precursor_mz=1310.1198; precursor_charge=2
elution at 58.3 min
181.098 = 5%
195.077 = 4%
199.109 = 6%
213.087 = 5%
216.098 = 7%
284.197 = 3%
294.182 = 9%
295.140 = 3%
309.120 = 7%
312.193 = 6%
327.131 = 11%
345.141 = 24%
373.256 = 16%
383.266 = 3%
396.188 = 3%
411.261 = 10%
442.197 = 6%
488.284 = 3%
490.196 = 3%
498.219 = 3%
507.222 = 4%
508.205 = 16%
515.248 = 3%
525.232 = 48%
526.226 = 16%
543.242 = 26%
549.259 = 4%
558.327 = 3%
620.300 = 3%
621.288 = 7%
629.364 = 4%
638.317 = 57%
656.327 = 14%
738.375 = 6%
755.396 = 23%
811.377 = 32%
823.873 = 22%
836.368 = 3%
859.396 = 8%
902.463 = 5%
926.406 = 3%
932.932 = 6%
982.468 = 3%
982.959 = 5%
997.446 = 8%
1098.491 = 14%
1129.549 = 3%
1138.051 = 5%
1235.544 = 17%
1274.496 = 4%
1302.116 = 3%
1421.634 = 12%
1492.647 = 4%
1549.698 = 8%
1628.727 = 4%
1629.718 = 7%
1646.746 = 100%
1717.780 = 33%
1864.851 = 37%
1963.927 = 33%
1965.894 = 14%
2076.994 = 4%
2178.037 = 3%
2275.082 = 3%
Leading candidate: [Acetyl]-STNPTIVFAPGAWHTADC[Carbamidomethyl]YDVVR
Conf.: almost certain, 99%
Monoisotopic mass: 2618.2224 Da
Source protein: AB hydrolase-1 domain-containing protein (FUG_LOCUS35217, A0A2H3FKL3)
Location: 2-24
Taxon: Gibberella zeae
Observed mass: 2618.225 Da
Stretches of unproven order: S1-N3, C18-Y19, V21-R23
Annotation: 1646.75 -> y14, 638.32 -> b6-H2O, 525.23 -> b5-H2O, 1864.85 -> y16, 1717.78 -> y15, 1963.93 -> y17, 811.38 -> y6, 543.24 -> b5, 345.14 -> b3, 755.40 -> b7, 823.87 -> y14++, 1235.54 -> y10, 373.26 -> y3, 1098.49 -> y9, 656.33 -> b6, 1421.63 -> y11, 327.13 -> b3-H2O, 411.26 -> internal PTIV, 294.18 -> internal PTI-H2O, 997.45 -> y8, 859.40 -> y15++, 1549.70 -> y13, 216.10 -> internal TN, 1629.72 -> y14-NH3, 738.38 -> b7-NH3, 932.93 -> y16++, 199.11 -> internal PT, 442.20 -> b4, 312.19 -> internal PTI, 213.09 -> b2-H2O, 1138.05 -> y20++, 902.46 -> b8, 181.10 -> internal PT-H2O, 2076.99 -> y18, 629.36 -> internal PTIVFA, 549.26 -> internal PGAWH, 1492.65 -> y12, 1628.73 -> y14-H2O, 926.41 -> y7, 2275.08 -> y20, 558.33 -> internal PTIVF, 488.28 -> y4, 515.25 -> a5, 2178.04 -> y19, 982.47 -> y17++, 1129.55 -> y20-NH3++

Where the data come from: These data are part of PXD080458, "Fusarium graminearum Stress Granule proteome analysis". The sample was sourced from Fusarium graminearum. Sample details: extract: stress granule-enriched fraction. The proteins underwent trypsin digestion. Instrument | Q Exactive.